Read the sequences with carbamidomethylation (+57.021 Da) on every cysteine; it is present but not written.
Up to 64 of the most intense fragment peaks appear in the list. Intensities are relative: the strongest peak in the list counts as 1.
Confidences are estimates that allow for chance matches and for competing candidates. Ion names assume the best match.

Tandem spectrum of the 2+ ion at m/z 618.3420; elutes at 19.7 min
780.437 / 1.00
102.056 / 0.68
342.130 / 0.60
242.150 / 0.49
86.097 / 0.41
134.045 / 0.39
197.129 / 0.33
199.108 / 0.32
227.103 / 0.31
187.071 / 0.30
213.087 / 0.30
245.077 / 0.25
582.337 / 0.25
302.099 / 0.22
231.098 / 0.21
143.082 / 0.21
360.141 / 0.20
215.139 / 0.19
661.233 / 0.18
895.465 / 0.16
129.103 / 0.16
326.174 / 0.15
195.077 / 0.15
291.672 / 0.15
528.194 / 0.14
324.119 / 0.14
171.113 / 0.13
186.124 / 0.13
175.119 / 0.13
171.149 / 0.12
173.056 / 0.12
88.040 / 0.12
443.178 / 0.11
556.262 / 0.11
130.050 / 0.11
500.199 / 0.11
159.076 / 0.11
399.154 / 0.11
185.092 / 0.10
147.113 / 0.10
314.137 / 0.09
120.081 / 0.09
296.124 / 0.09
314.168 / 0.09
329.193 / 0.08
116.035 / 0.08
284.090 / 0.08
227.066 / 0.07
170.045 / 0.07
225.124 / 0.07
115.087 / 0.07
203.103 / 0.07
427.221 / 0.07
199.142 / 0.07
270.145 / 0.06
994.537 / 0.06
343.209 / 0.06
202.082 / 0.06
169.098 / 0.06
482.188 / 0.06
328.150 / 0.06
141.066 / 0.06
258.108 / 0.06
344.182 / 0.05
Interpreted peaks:
y1+	175.119
y3+	343.209
y6+	582.337
y6++	291.672
y8+	780.437
y9+	895.465
y10+	994.537
b2+	143.082
b3+	242.150
a2+	115.087
int(TPA)	270.145
int(DPT-H2O)	296.124
int(DPT)	314.137
imm D	88.040
Best hit: AAVVDPTPAAPAR
P(correct): 99%
Other candidates: nothing close
Elemental formula: C54H90N16O17 | Theoretical neutral mass: 1234.6670 Da | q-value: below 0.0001 | Species: Felis catus | Measured neutral mass: 1234.669 Da | Order not fixed by the main ion series: P6-T7, P8-A10, P11-A12

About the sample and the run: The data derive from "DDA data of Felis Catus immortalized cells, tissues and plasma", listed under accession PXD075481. The specimen is from Felis catus. Sample details: material: brain tissue; health: healthy. Protease: trypsin. Run on Q Exactive HF, fragmented with HCD.